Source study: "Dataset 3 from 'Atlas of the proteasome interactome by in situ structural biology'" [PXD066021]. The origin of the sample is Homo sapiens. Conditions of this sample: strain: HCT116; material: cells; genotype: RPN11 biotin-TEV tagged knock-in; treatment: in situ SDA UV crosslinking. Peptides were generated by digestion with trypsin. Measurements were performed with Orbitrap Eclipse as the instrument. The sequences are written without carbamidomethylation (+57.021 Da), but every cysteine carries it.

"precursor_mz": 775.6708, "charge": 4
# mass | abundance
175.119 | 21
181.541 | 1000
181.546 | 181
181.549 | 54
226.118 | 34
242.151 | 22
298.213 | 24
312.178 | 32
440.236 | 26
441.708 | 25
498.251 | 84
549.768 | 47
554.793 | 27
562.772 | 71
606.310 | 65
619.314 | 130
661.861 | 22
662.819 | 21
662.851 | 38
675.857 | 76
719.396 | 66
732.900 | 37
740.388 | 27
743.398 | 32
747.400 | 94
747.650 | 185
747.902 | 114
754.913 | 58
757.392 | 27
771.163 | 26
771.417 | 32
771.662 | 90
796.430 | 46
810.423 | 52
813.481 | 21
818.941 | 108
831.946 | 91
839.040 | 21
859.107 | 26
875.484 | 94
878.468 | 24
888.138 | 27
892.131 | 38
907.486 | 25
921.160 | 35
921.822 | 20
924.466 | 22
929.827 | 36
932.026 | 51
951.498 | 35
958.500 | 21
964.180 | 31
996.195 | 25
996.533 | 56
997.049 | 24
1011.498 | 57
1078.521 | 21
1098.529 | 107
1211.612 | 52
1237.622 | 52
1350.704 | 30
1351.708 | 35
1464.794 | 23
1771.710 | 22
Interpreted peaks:
ion	m/z
y1	175.119
int ALL	298.213
y2	312.178
y3	440.236
b8^2	498.251
y9^2	549.768
b9^2	554.793
y10^2	606.310
b10^2	619.314
y11^2	662.851
b11^2	675.857
y12^2	719.396
y25^4	747.400
y25^4 isotope	747.650
y25^4 2nd isotope	747.902
y13^2	754.913
precursor-H2O^4	771.163
precursor-NH3^4	771.417
precursor-NH3^4 isotope	771.662
b13^2	796.430
y6	810.423
y14^2	818.941
b14^2	831.946
y15^2	875.484
y22^3	888.138
y23^3	921.160
y7	924.466
y16^2	932.026
y25^3	996.195
y25^3 isotope	996.533
y8	1011.498
y9	1098.529
y10	1211.612
b10	1237.622
b11	1350.704
b11 isotope	1351.708
Call: IPQVTTHW(diox)LEILQALLLSSNQELQHR [80%] or anything else [20%]
Measured neutral mass: 3098.654 Da